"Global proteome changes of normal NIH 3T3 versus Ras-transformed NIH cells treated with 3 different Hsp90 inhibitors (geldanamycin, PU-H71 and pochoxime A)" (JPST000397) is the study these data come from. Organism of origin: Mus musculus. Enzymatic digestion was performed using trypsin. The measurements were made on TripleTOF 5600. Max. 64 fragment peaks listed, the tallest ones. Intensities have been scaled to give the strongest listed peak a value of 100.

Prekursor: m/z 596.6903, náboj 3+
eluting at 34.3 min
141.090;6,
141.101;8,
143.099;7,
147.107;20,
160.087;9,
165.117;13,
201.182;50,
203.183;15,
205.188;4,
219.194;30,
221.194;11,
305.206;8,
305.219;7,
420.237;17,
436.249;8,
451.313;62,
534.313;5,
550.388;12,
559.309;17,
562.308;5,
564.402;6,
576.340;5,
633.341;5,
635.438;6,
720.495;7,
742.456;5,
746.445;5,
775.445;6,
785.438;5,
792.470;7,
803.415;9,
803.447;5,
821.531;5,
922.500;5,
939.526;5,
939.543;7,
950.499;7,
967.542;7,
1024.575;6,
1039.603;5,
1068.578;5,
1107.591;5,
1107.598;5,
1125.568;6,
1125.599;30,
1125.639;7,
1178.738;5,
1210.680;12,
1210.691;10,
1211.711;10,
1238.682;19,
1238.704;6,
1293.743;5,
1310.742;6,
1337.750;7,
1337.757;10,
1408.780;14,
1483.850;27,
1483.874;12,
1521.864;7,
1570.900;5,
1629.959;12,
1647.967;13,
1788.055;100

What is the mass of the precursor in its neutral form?
From (m/z − 1.00728) × 3 we get 1787.049 Da.

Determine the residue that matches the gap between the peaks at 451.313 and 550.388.
It works out to 99.075, which fits valine (V) (residue mass 99.068).

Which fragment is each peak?
451.313 y1, 550.388 y2, 720.495 y4, 821.531 y5, 420.237 b1, 576.340 b2, 967.542 b5, 1068.578 b6, 1125.599 b7, 1238.682 b8, 1337.750 b9, 559.309 b2-NH3, 803.447 b4-NH3, 950.499 b5-NH3, 1107.591 b7-H2O, 1210.691 a8, 1788.055 prec

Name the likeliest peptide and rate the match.
[iTRAQ8plex]-DRPFFTGLVK[iTRAQ8plex]
Certainty: confident

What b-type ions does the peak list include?
b1, b2, b5, b6, b7, b8 and b9.